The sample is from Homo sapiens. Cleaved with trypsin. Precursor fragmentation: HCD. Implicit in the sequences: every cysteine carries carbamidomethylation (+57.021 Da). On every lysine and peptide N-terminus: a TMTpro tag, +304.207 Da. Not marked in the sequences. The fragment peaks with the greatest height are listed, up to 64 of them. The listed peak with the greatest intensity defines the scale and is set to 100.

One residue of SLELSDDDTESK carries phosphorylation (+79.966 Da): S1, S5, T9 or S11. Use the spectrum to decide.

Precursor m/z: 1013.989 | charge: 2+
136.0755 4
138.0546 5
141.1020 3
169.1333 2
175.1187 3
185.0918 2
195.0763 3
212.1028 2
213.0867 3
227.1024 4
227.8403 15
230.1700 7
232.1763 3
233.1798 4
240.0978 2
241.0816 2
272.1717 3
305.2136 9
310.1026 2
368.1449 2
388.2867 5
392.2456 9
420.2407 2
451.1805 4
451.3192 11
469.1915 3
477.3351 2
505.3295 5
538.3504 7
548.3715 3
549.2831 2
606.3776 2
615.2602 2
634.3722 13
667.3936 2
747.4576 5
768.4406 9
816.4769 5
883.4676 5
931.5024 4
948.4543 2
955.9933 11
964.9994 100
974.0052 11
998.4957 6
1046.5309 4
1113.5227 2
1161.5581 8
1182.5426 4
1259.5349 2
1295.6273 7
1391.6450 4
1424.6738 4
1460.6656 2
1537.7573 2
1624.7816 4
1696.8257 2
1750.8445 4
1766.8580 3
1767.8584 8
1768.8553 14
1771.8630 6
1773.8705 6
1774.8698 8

Evidence: b1+ at 392.2456, b2+ at 505.3295 and b3+ at 634.3722. Fits S5. Does not fit S1. ion(s): y4+ at 768.4406, y5+ at 883.4676 and y6+ at 998.4957 | fits: S5 | does not fit: T9. What is seen for y2+ at 538.3504, y4+ at 768.4406 and y6+ at 998.4957 fits S5 and does not fit S11. The site is S5, that is, SLELS(ph)DDDTESK.

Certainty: very strong, 99%
Peak assignments: 305.2136 intact tag; 392.2456 b1+; 451.3192 y1+; 477.3351 a2+; 505.3295 b2+; 538.3504 y2+; 606.3776 a3+; 634.3722 b3+; 667.3936 y3+; 747.4576 b4+; 768.4406 y4+; 816.4769 b5-H3PO4+; 883.4676 y5+; 931.5024 b6-H3PO4+; 964.9994 parent-H3PO4++; 998.4957 y6+; 1046.5309 b7-H3PO4+; 1113.5227 y7+; 1161.5581 b8-H3PO4+; 1182.5426 y8-H3PO4+; 1259.5349 b8+; 1295.6273 y9-H3PO4+; 1391.6450 b10-H3PO4+; 1424.6738 y10-H3PO4+; 1537.7573 y11-H3PO4+